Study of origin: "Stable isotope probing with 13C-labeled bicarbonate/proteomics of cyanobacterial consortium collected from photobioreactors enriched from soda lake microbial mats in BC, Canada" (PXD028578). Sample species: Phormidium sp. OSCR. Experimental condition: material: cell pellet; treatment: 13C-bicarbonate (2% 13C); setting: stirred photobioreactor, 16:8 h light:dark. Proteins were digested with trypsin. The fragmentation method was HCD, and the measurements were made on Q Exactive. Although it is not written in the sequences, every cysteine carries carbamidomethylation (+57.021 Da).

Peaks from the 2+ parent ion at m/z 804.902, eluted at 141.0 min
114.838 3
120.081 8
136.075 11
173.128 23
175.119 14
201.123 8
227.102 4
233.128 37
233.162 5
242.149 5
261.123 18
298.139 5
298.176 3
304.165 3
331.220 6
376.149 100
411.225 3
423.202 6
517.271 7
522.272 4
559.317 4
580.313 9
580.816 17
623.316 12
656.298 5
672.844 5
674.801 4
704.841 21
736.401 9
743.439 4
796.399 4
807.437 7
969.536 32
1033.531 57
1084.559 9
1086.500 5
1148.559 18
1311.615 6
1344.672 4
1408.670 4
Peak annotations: y1 at 175.119 | y3 at 423.202 | y4 at 522.272 | y5 at 623.316 | y6 at 736.401 | y7 at 807.437 | y9 at 1033.531 | y9++ at 517.271 | y10 at 1148.559 | y11 at 1311.615 | y12 at 1408.670 | y12++ at 704.841 | b2 at 201.123 | b3 at 298.176 | y5-CH4SO at 559.317 | y7-CH4SO at 743.439 | y9-CH4SO at 969.536 | y10-CH4SO at 1084.559 | y12-CH4SO at 1344.672 | y12-CH4SO++ at 672.844 | a2 at 173.128 | internal PQ[Deamidated] at 227.102 | internal PY-CO at 233.128 | internal PY at 261.123 | internal PQ[Deamidated]A at 298.139 | internal PYD at 376.149 | internal PQ[Deamidated]AL at 411.225 | Y immonium at 136.075
Potential peptides: {"SLPYDPQ[Deamidated]ALTVTM[Oxidation]R": "95%"}
PTMs: deamidation on Q7 and oxidation on M13 | Formula: C70H113N17O24S | Theoretical neutral mass: 1607.7865 Da | Matched intensity: 85% | Backbone bonds with an ion: 10 of 13 | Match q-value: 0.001 | Neutral mass: 1607.789 Da